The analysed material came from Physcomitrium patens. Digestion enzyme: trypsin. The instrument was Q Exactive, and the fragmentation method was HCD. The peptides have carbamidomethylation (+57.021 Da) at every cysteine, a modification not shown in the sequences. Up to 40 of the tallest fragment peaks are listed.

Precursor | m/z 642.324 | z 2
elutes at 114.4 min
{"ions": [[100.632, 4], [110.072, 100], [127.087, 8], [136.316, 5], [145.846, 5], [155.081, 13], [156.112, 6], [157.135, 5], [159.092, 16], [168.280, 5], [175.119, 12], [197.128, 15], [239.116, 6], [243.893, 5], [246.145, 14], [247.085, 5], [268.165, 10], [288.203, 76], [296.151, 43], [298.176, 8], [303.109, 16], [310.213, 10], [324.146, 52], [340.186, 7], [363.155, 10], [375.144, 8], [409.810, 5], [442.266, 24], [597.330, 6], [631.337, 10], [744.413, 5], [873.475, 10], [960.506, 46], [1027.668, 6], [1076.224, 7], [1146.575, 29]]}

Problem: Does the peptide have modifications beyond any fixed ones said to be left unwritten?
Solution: Negative.

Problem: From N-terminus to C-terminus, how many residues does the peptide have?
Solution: Residues: 10.

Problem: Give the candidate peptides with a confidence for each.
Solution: HWSEIVEDIR (0.99)

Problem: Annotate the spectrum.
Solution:
110.072: H immonium
159.092: W immonium
175.119: y1
288.203: y2
296.151: a2
324.146: b2
631.337: y5
744.413: y6
873.475: y7
960.506: y8
1146.575: y9

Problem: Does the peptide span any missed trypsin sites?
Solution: No.

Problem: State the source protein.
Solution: GH3-like protein (GH3-1, Q70ZZ8), residues 283 to 292 (other genes whose proteins hold it: 1).

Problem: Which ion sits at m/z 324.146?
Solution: At m/z 324.146: b2, corresponding to the first 2 residues (HW), charge 1+.